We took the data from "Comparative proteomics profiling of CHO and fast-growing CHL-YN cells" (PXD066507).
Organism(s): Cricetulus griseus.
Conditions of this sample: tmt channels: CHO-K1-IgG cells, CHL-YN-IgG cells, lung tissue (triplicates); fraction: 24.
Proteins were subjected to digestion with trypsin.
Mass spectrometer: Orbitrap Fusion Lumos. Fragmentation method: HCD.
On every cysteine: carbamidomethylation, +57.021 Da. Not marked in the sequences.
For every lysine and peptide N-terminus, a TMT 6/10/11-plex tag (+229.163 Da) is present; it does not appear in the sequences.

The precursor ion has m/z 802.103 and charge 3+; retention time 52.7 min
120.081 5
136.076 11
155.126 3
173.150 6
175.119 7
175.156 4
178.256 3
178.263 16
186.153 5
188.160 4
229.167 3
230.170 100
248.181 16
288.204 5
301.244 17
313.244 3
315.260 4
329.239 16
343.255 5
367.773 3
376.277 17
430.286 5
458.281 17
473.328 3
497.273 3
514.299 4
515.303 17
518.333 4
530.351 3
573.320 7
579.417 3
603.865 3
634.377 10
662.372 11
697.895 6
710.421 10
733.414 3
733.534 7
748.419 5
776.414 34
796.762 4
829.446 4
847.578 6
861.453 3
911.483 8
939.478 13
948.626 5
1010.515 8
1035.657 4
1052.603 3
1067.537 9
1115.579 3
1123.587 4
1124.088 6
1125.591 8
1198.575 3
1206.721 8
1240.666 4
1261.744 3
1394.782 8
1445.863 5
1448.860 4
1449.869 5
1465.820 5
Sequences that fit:
1) VEGFNYAGMGNSTNKK, 99%
Modifications: only the fixed ones | Matched intensity: 68% | Bonds covered: 14 of 15 | Observed mass: 2403.287 Da
Assignments: y1 at 376.277; y2 at 733.534; y3 at 847.578; y4 at 948.626; y5 at 1035.657; y5++ at 518.333; y7 at 1206.721; y7++ at 603.865; y9 at 1394.782; y9++ at 697.895; y10 at 1465.820; y10++ at 733.414; b1 at 329.239; b2 at 458.281; b3 at 515.303; b4 at 662.372; b5 at 776.414; b6 at 939.478; b7 at 1010.515; b8 at 1067.537; b9 at 1198.575; a1 at 301.244; a2 at 430.286; a4 at 634.377; a5 at 748.419; a6 at 911.483; immonium F at 120.081; immonium Y at 136.076; cleaved tag at 230.170